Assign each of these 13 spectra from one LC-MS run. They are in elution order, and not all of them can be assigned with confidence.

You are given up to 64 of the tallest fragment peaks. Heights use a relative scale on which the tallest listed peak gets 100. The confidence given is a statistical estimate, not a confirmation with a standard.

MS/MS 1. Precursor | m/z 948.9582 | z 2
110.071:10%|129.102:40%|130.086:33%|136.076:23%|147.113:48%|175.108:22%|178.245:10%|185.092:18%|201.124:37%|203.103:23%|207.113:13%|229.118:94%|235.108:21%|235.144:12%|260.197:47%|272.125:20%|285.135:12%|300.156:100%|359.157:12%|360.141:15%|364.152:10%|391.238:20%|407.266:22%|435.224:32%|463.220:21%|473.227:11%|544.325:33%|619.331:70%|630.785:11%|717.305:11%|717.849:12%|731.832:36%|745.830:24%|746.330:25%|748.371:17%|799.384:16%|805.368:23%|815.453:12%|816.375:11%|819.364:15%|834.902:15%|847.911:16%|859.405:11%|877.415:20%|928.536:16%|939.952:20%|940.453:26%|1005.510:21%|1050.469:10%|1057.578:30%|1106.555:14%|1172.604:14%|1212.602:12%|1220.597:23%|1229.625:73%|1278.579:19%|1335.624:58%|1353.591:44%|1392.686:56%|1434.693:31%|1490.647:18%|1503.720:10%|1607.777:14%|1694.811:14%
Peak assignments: 147.11: y1, 260.20: y2, 391.24: y3, 619.33: y5, 748.37: y6, 877.42: y7, 1005.51: y8, 1106.56: y9, 1220.60: y10, 1335.62: y11, 1434.69: y12, 717.85: y12²⁺, 799.38: y13²⁺, 834.90: y14²⁺, 229.12: b2, 300.16: b3, 463.22: b4, 1278.58: b11, 819.36: b14²⁺, 129.10: y1-H2O, 130.09: y1-NH3, 859.41: y7-H2O, 630.79: b11-H2O²⁺, 201.12: a2, 435.22: a4, 939.95: prec-H2O²⁺, 940.45: prec-NH3²⁺, 207.11: internal AY-CO, 235.11: internal AY, 360.14: internal PMM, 364.15: internal EAY, 473.23: internal PMML, 136.08: imm(Y)
Sequences that fit:
* VEAYVDNTKEEPMMLK (confident, 99%)
Monoisotopic mass: 1895.9009 Da
Bonds covered: 13 of 15
Precursor neutral mass: 1895.902 Da
Another precursor seems to contribute: TTSSQYGDELRDHFLK, charge 2, m/z 948.96; its peaks: 203.10: b2, 407.27: y3, 544.33: y4, 815.45: y6, 928.54: y7, 1057.58: y8, 1172.60: y9, 1229.63: y10, 1353.59: b12, 1392.69: y11, 1490.65: b13, 1607.78: y13, 1694.81: y14

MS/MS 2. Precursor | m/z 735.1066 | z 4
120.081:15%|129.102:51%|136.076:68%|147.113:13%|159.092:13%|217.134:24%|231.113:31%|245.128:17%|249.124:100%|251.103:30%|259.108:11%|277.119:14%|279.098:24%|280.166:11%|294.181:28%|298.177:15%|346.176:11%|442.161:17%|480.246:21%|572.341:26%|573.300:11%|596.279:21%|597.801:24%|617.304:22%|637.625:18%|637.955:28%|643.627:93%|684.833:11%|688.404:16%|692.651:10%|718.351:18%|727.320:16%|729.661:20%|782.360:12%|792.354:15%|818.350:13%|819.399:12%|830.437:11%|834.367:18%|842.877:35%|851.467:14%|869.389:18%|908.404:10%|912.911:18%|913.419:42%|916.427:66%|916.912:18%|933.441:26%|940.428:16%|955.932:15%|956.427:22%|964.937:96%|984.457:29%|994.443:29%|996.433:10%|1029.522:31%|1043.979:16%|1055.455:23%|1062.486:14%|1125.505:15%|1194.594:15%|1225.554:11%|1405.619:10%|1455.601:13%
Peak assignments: 596.28: y5, 782.36: y6, 869.39: y7, 940.43: y8, 1055.46: y9, 1405.62: y12, 912.91: y17²⁺, 994.44: y18²⁺, 1043.98: y19²⁺, 1125.51: y20²⁺, 688.40: b6, 851.47: b7, 819.40: b22³⁺, 280.17: internal PTV-H2O, 298.18: internal PTV, 136.08: imm(Y), 159.09: imm(W)
Sequences that fit:
* KYPTVVYVYGGPHAHNVDASWNYGSR (fairly confident, 90%)
Monoisotopic mass: 2936.3994 Da
Bonds covered: 11 of 25
Precursor neutral mass: 2936.397 Da

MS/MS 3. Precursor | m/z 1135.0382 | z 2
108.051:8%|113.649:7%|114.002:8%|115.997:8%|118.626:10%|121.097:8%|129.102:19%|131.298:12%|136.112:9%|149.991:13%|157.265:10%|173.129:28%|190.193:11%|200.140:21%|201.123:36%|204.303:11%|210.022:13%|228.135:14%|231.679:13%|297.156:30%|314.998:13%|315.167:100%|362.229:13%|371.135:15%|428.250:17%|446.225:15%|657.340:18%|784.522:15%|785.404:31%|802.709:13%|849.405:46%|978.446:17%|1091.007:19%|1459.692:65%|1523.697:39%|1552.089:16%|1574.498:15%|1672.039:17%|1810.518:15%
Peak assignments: 849.41: y7, 978.45: y8, 201.12: b2, 315.17: b3, 428.25: b4, 129.10: y1-H2O, 446.23: y4-CH4SO, 785.40: y7-CH4SO, 297.16: b3-H2O, 173.13: a2
Sequences that fit:
* TVNLC(cam)KPTDYVEPEIDM(ox)TK (fairly confident, 90%)
Monoisotopic mass: 2268.0654 Da
Bonds covered: 5 of 18
Precursor neutral mass: 2268.062 Da

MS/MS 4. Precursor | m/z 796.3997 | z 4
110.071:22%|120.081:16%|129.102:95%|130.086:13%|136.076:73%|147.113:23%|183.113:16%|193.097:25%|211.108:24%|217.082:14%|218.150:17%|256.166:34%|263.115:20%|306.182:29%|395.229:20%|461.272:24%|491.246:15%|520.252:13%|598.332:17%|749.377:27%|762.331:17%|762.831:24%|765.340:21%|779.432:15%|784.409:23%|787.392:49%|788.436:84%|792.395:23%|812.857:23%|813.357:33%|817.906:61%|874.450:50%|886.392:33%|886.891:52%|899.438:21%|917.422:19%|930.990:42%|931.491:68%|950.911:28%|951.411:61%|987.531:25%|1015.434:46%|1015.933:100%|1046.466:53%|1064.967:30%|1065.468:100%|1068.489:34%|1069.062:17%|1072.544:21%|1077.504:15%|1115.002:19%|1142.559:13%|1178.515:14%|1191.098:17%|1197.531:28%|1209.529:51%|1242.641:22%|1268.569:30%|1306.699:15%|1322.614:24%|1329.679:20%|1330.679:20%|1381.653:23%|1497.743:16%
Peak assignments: 147.11: y1, 218.15: y2, 461.27: y5, 598.33: y6, 784.41: y7, 899.44: y8, 1142.56: y10, 1497.74: y13, 749.38: y13²⁺, 817.91: y14²⁺, 874.45: y15²⁺, 930.99: y16²⁺, 987.53: y17²⁺, 1069.06: y18²⁺, 1191.10: y20²⁺, 917.42: b8, 1046.47: b9, 1209.53: b10, 1322.61: b11, 129.10: y1-H2O, 130.09: y1-NH3, 110.07: imm(H), 136.08: imm(Y), 931.49: y16²⁺ isotope
Sequences that fit:
* KIESENTDEYIILHNIQDKDWHSGVAK (confident, 99%)
Monoisotopic mass: 3181.5680 Da
Bonds covered: 15 of 26
Precursor neutral mass: 3181.570 Da

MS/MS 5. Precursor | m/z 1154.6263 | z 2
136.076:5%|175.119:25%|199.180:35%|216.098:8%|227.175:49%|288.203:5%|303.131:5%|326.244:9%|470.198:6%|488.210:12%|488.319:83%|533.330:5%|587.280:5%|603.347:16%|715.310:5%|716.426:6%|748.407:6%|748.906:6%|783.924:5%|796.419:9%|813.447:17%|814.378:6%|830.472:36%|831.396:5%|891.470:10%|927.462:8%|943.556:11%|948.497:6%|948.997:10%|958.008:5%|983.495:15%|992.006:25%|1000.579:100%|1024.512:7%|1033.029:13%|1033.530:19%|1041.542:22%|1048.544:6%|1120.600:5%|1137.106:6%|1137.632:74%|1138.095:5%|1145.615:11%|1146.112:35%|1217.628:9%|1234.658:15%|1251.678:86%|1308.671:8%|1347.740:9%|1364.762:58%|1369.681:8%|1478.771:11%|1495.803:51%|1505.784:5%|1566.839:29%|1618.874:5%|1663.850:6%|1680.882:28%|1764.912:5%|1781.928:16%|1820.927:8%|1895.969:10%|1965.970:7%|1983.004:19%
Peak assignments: 175.12: y1, 288.20: y2, 488.32: y4, 603.35: y5, 716.43: y6, 830.47: y7, 943.56: y8, 1000.58: y9, 1137.63: y10, 1251.68: y11, 1364.76: y12, 1495.80: y13, 748.41: y13²⁺, 1566.84: y14, 783.92: y14²⁺, 1680.88: y15, 1781.93: y16, 891.47: y16²⁺, 1895.97: y17, 948.50: y17²⁺, 1983.00: y18, 992.01: y18²⁺, 1041.54: y19²⁺, 227.18: b2, 326.24: b3, 813.45: b8, 1308.67: b12, 1478.77: b14, 1820.93: b17, 1120.60: y10-NH3, 1234.66: y11-NH3, 1347.74: y12-NH3, 1663.85: y15-NH3, 1764.91: y16-NH3, 1965.97: y18-NH3, 983.50: y18-NH3²⁺, 1033.03: y19-NH3²⁺, 796.42: b8-NH3, 927.46: b9-NH3, 199.18: a2, 1145.62: prec-H2O²⁺, 1146.11: prec-NH3²⁺, 216.10: internal NT, 303.13: internal SNT, 748.91: y13²⁺ isotope, 949.00: y17²⁺ isotope, 1033.53: y19-NH3²⁺ isotope
Sequences that fit:
* LIVSNTNAMLNHGINLDSIIR (confident, 99%)
Monoisotopic mass: 2307.2369 Da
Bonds covered: 18 of 20
Precursor neutral mass: 2307.238 Da

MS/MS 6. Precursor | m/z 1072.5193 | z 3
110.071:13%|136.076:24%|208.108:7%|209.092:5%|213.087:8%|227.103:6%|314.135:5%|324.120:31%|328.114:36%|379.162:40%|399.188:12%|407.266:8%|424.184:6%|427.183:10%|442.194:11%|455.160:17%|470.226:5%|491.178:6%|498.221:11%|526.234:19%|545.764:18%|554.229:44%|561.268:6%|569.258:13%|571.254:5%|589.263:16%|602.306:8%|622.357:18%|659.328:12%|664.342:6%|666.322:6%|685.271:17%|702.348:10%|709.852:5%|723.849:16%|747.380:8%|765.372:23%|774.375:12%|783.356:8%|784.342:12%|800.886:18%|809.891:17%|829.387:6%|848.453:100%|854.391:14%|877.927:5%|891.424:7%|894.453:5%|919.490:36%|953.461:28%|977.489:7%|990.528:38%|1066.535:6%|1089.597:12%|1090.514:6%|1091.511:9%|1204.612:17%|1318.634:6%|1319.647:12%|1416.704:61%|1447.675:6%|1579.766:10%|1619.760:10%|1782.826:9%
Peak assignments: 407.27: y3, 622.36: y5, 848.45: y7, 919.49: y8, 990.53: y9, 1089.60: y10, 1319.65: y12, 1416.70: y13, 1579.77: y14, 571.25: b5, 208.11: b2-H2O, 209.09: b2-NH3, 324.12: b3-NH3, 455.16: b4-NH3, 554.23: b5-NH3, 685.27: b6-NH3, 783.36: b7-H2O, 784.34: b7-NH3, 854.39: b8-H2O, 953.46: b9-H2O, 1090.51: b10-H2O, 1091.51: b10-NH3, 545.76: b10-H2O²⁺, 602.31: b11-H2O²⁺, 1318.63: b12-NH3, 659.33: b12-H2O²⁺, 1447.68: b13-NH3, 723.85: b13-H2O²⁺, 774.38: b14-H2O²⁺, 1619.76: b15-NH3, 809.89: b15-H2O²⁺, 1782.83: b16-NH3, 891.42: b16-H2O²⁺, 213.09: internal PD, 227.10: internal PE, 314.14: internal PES, 328.11: internal PDD, 427.18: internal PDDV, 442.19: internal PESQ, 491.18: internal YPDD, 498.22: internal PDDVA, 569.26: internal PDDVAA, 589.26: internal PESQF, 702.35: internal PESQFI, 110.07: imm(H), 136.08: imm(Y)
Sequences that fit:
* QPDMVMVAVHLNETAYPDDVAAPESQFIK (fairly confident, 85%)
Monoisotopic mass: 3214.5315 Da
Bonds covered: 10 of 28
Precursor neutral mass: 3214.536 Da

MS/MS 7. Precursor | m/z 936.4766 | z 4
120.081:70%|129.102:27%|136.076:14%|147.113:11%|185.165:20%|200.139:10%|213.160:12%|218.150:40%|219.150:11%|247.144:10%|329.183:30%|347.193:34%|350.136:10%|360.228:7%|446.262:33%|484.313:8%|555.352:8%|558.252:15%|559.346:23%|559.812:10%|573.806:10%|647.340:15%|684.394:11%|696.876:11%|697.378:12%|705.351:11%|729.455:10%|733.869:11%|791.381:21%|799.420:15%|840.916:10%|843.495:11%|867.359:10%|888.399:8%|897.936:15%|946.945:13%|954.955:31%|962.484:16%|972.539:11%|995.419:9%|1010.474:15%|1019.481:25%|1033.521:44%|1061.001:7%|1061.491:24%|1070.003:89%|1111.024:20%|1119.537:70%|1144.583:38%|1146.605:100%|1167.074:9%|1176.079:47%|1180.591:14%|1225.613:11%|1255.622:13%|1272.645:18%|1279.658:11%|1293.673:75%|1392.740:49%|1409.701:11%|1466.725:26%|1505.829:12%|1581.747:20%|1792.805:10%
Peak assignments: 147.11: y1, 897.94: y17²⁺, 954.96: y18²⁺, 1019.48: y19²⁺, 1070.00: y20²⁺, 1119.54: y21²⁺, 1176.08: y22²⁺, 1225.61: y23²⁺, 200.14: b2, 329.18: b3, 555.35: b5, 684.39: b6, 799.42: b7, 962.48: b8, 1033.52: b9, 1146.61: b10, 573.81: b10²⁺, 1293.67: b11, 647.34: b11²⁺, 1392.74: b12, 696.88: b12²⁺, 1505.83: b13, 129.10: y1-H2O, 1010.47: y19-H2O²⁺, 1061.00: y20-H2O²⁺, 1061.49: y20-NH3²⁺, 1111.02: y21-NH3²⁺, 1167.07: y22-H2O²⁺, 185.17: internal VL-CO, 213.16: internal VL, 219.15: internal FV-CO, 247.14: internal FV, 350.14: internal DYA, 360.23: internal LFV, 484.31: internal KELL, 120.08: imm(F), 136.08: imm(Y), 697.38: b12²⁺ isotope
Sequences that fit:
* AKELLEDYALFVLVTENKVDGHQGNESGDPVEVK (fairly confident, 90%)
Monoisotopic mass: 3741.8737 Da
Bonds covered: 16 of 33
Precursor neutral mass: 3741.877 Da

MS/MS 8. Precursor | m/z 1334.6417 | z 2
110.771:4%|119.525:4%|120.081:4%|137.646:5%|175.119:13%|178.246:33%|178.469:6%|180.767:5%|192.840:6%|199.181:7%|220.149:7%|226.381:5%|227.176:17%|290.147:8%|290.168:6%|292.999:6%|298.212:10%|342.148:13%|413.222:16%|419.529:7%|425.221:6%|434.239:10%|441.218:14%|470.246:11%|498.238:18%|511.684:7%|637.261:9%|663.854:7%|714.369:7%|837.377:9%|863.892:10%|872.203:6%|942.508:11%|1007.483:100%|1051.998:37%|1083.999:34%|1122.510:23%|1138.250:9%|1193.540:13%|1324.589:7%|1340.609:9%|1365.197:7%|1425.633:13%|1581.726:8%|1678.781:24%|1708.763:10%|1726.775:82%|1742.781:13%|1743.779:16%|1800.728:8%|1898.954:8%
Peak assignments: 175.12: y1, 290.15: y2, 1425.63: y13, 1726.78: y16, 863.89: y16²⁺, 1084.00: y20²⁺, 227.18: b2, 298.21: b3, 942.51: b9, 1708.76: y16-H2O, 1052.00: y20-CH4SO²⁺, 199.18: a2, 342.15: internal PPM(ox), 441.22: internal PPM(ox)V, 498.24: internal PM(ox)VPG, 120.08: imm(F)
Sequences that fit:
* ILAFGPPM(ox)VPGFSM(ox)ANGLSISMQDR (tentative, 50%)
* ILAFGPPM(ox)VPGFSMANGLSISM(ox)QDR (tentative, 40%)
The fragments leave the site open.
Precursor neutral mass: 2667.269 Da

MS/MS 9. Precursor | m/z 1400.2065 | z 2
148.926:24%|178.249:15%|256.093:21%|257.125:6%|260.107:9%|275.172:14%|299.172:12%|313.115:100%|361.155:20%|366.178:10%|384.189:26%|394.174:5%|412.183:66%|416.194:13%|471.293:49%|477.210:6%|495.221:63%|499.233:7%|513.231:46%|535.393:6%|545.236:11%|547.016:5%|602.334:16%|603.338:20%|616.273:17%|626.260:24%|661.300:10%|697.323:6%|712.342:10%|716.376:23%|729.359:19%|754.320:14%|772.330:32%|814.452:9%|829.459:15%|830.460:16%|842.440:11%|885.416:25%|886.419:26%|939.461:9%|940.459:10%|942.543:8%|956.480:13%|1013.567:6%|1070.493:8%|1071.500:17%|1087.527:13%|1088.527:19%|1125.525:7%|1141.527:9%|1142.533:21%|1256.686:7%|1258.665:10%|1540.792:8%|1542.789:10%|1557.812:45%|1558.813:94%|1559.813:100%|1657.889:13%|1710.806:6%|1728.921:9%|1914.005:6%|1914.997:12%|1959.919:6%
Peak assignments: 275.17: y3, 471.29: y5, 602.33: y6, 716.38: y7, 829.46: y8, 942.54: y9, 1557.81: y15, 1540.79: y15-NH3
Sequences that fit:
* NEGITMQIGQAVPGFNEALLNMPVGAK (fairly confident, 90%)
Monoisotopic mass: 2798.4095 Da
Bonds covered: 7 of 26
Precursor neutral mass: 2798.398 Da

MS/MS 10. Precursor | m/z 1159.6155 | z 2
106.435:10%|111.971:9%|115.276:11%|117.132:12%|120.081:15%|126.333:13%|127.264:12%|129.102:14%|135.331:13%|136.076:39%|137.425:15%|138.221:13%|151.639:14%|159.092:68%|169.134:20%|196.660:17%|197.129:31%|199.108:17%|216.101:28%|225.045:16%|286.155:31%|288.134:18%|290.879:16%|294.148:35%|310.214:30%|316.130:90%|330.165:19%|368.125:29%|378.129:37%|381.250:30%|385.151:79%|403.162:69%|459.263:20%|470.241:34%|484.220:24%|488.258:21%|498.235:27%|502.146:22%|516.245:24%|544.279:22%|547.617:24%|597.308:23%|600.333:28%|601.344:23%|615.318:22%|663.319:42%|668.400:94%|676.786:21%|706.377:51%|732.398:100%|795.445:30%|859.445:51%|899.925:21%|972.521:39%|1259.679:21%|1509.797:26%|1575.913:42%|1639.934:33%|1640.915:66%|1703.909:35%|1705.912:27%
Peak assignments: 294.15: y2, 732.40: y6, 1703.91: y15, 316.13: b2, 403.16: b3, 516.25: b4, 615.32: b5, 129.10: y1-H2O, 668.40: y6-CH4SO, 1259.68: y11-CH4SO, 385.15: b3-H2O, 498.24: b4-H2O, 597.31: b5-H2O, 288.13: a2, 310.21: internal IVP, 330.17: internal ESI, 381.25: internal PVIA, 159.09: imm(W)
Sequences that fit:
* WESIVPVIASM(ox)MLLPDIIM(ox)K (tentative, 45%)
* WESIVPVIASMM(ox)LLPDIIM(ox)K (tentative, 45%)
The fragments leave the site open.
Precursor neutral mass: 2317.216 Da

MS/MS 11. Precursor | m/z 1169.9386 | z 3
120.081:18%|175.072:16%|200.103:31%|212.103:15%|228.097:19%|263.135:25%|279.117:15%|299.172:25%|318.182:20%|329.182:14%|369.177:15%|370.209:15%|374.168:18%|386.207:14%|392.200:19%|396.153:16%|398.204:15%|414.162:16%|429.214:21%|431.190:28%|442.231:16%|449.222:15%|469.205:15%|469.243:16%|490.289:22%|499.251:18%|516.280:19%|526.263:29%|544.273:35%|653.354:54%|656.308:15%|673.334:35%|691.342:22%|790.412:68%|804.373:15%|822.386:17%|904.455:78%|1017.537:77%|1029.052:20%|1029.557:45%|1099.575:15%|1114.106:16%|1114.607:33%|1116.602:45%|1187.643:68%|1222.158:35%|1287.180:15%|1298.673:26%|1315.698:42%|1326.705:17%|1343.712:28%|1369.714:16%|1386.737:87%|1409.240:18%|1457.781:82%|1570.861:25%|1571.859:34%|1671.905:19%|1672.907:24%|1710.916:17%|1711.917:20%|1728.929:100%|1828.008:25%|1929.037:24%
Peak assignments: 490.29: y4, 653.35: y5, 790.41: y6, 904.46: y7, 1017.54: y8, 1116.60: y9, 1187.64: y10, 1315.70: y11, 1386.74: y12, 1457.78: y13, 1570.86: y14, 1671.91: y15, 1728.93: y16, 1828.01: y17, 1929.04: y18, 1029.05: y20²⁺, 1114.11: y22²⁺, 1287.18: y25²⁺, 1343.71: y26²⁺, 1409.24: y27²⁺, 175.07: b2, 374.17: b4, 431.19: b5, 544.27: b6, 691.34: b7, 822.39: b8, 1099.58: y9-NH3, 1298.67: y11-NH3, 1369.71: y12-NH3, 1711.92: y16-NH3, 228.10: b3-H2O, 414.16: b5-NH3, 526.26: b6-H2O, 673.33: b7-H2O, 804.37: b8-H2O, 516.28: a6, 200.10: internal AQ, 279.12: internal FM, 299.17: internal QGL, 318.18: internal GLF, 329.18: internal GATV, 370.21: internal AQGL, 386.21: internal TNGI, 392.20: internal LFM, 449.22: internal GLFM, 120.08: imm(F), 1029.56: y20²⁺ isotope, 1114.61: y22²⁺ isotope, 1571.86: y14 isotope, 1672.91: y15 isotope
Sequences that fit:
* SSAQGLFMLMTNGIGATVGTLAAQAVINHYTELK (confident, 99%)
Monoisotopic mass: 3506.7902 Da
Bonds covered: 24 of 33
Precursor neutral mass: 3506.794 Da

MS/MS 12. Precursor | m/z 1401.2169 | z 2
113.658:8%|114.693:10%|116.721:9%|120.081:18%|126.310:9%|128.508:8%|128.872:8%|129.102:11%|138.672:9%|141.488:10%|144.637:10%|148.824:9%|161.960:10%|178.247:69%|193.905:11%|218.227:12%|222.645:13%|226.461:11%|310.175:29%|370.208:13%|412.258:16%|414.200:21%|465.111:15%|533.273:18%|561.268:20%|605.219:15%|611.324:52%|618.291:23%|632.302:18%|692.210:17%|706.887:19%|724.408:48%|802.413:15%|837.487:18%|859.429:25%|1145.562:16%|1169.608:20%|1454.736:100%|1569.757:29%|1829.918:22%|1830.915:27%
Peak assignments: 310.18: y2, 611.32: y5, 724.41: y6, 837.49: y7, 1169.61: y10, 1454.74: y13, 1569.76: y14, 1829.92: y16, 561.27: b6, 618.29: b7, 802.41: b9, 859.43: b10, 129.10: y1-H2O, 533.27: a6, 120.08: imm(F), 1830.92: y16 isotope
Sequences that fit:
* AVFDGAGIAGLFIDPTSSNMILGMIYK (fairly confident, 90%)
Monoisotopic mass: 2800.4180 Da
Bonds covered: 12 of 26
Precursor neutral mass: 2800.419 Da

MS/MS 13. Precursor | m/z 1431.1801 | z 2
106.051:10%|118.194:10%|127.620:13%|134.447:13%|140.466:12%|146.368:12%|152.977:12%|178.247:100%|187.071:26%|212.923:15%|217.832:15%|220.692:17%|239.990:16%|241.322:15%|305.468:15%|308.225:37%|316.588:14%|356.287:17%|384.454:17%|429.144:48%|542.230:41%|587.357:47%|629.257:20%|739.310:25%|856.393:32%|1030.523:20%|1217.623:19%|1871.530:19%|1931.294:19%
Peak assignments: 587.36: y5, 1030.52: y9, 429.14: b4, 542.23: b5, 629.26: b6, 856.39: b8, 739.31: b7-H2O
Sequences that fit:
* (pyro)-QMGELSQVLADIDDFSVEGQEPIVMK (tentative, 60%)
Precursor neutral mass: 2860.346 Da

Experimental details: The sample was taken from Prevotella intermedia ATCC 25611 = DSM 20706. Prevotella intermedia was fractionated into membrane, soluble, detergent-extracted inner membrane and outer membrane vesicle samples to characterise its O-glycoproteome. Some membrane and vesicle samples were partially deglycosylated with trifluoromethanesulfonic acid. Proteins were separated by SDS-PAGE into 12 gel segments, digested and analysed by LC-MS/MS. Sample details: strain: ATCC 25611. The protease used was trypsin. Spectra were acquired on Orbitrap Fusion Lumos.